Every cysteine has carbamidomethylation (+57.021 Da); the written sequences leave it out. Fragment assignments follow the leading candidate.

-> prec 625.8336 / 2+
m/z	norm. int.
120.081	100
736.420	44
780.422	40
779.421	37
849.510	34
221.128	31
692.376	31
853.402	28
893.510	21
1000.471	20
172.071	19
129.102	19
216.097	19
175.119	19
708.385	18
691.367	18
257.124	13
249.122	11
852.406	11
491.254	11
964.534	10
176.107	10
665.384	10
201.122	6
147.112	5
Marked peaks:
* 147.112 = y1 +K
* 665.384 = y5
* 736.420 = y6 +A
* 849.510 = y7 +I
* 172.071 = b2 +GN
* 129.102 = y1-H2O
Proposed sequence: GNTEIAIEYLK, 99%
Molecular formula: C56H91N13O19 | Calculated mass: 1249.6554 Da | Precursor error: -2.2 ppm | Share of listed intensity explained: 22% | Bond coverage: 5 of 10 | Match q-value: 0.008 | Protein: Sulfate ABC transporter (sbp-II, Q88CK9) | Location: 265-275 | Species: Pseudomonas putida | Stretches of unproven order: G1-N2, T3-E4, I7-L10

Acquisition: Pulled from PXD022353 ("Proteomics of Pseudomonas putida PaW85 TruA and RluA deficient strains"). The sample was prepared from Pseudomonas putida KT2440. The sample: strain: PaW85 (KT2440 isogenic); material: whole cells; genotype: rluA deletion; medium: M9 glucose + casamino acids; time: mid-log phase. Protein cleavage by trypsin. Instrument = LTQ Orbitrap XL.